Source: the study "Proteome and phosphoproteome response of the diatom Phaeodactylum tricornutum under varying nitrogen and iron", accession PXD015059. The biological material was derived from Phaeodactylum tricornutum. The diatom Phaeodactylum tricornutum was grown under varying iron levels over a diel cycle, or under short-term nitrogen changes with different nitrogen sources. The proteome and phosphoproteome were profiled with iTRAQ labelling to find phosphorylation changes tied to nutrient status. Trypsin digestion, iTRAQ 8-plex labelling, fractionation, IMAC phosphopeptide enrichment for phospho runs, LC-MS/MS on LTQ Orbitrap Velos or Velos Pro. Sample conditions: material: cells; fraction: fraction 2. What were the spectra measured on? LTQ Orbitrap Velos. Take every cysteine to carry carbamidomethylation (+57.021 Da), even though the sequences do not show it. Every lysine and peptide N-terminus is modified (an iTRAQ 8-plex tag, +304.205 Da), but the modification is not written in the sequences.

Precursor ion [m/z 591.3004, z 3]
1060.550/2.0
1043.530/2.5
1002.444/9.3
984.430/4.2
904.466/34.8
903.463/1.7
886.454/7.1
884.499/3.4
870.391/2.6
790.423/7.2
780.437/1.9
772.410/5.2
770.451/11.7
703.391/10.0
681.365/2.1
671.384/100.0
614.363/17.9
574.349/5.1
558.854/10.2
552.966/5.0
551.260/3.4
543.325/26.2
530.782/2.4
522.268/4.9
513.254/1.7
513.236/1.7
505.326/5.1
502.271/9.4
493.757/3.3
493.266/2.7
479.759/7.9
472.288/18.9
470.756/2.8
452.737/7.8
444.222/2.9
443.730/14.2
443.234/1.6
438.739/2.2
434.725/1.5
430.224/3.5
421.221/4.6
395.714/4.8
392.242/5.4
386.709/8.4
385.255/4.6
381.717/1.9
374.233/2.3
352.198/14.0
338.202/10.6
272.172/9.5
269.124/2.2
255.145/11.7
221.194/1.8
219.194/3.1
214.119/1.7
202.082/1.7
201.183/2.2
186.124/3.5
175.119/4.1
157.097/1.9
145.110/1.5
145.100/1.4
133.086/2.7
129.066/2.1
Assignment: SLS[Phospho]ESNVGAASLPR
ID confidence: confident
Modifications: phosphorylation on S3; Elemental formula: C64[13C]7H123N21[15N]O28P; Calculated monoisotopic mass: 1770.8820 Da; Error: -1.5 ppm; Share of listed intensity explained: 65%; Backbone bonds with an ion: 11 of 13; Residues the ladder does not order: S3-S5
Peaks accounted for:
129.066  int GA
157.097  int VG
175.119  y1
186.124  int NV-28
202.082  int SN
214.119  int NV
255.145  y2-17
272.172  y2
385.255  y3
392.242  b1
472.288  y4
505.326  b2
543.325  y5
574.349  b3-98
614.363  y6
671.384  y7
703.391  b4-98
770.451  y8
790.423  b5-98
870.391  b5-18
884.499  y9
886.454  precursor(2+)
904.466  b6-98
984.430  b6-18
1002.444  b6
1060.550  b8-98